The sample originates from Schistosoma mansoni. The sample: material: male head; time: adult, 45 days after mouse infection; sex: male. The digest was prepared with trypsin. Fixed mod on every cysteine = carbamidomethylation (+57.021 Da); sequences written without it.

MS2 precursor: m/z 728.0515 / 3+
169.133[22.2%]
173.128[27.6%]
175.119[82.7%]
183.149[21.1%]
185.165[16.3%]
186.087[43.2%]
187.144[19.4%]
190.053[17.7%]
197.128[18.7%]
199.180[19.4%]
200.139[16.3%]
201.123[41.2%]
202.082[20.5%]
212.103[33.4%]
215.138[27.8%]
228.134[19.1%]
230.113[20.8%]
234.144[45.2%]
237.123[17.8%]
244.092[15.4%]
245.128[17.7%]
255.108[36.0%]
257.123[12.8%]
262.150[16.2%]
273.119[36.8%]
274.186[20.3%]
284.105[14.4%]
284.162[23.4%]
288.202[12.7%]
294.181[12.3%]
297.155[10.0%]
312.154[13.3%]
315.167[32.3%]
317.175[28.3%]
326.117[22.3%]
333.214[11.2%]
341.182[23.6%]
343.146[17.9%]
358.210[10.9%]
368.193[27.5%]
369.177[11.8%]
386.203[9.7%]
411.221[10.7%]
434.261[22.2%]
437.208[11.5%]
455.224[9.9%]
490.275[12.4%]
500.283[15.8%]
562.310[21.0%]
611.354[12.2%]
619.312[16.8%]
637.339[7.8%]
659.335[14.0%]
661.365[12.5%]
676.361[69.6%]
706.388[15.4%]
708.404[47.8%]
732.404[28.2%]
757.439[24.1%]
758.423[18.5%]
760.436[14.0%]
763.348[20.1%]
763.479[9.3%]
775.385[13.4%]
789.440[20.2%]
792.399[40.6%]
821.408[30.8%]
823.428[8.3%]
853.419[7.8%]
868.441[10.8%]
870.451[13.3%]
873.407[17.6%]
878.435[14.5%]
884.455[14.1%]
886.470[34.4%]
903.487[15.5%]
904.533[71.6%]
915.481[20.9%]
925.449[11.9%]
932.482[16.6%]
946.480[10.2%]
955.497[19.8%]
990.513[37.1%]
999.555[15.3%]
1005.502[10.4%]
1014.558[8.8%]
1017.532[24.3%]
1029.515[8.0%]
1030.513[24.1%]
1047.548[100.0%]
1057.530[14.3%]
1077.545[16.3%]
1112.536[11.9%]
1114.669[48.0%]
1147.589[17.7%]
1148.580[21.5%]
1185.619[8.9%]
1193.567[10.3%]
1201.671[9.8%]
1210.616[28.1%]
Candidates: {"ANSLLSTLATYGSNLNQTVSK": "99%"}
Formula: C93H156N26O34
Error: +2.3 ppm
Explained intensity: 33%
Bonds covered: 13 of 20
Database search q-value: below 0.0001
Residues the ladder does not order: A1-N2, L5-T10, S20-K21
Identified fragments: 186.09 (b2), 234.14 (y2), 245.13 (a3), 255.11 (b3-H2O), 273.12 (b3), 297.16 (int. NSL-H2O), 315.17 (int. NSL), 333.21 (y3), 358.21 (a4), 368.19 (b4-H2O), 369.18 (b4-NH3), 386.20 (b4), 434.26 (y4), 562.31 (y5), 659.34 (y6-NH3), 676.36 (y6), 789.44 (y7), 886.47 (y8-NH3), 903.49 (y8), 955.50 (y18 2+), 990.51 (y9), 1029.52 (y10-H2O), 1030.51 (y10-NH3), 1047.55 (y10), 1193.57 (y11-NH3), 1210.62 (y11)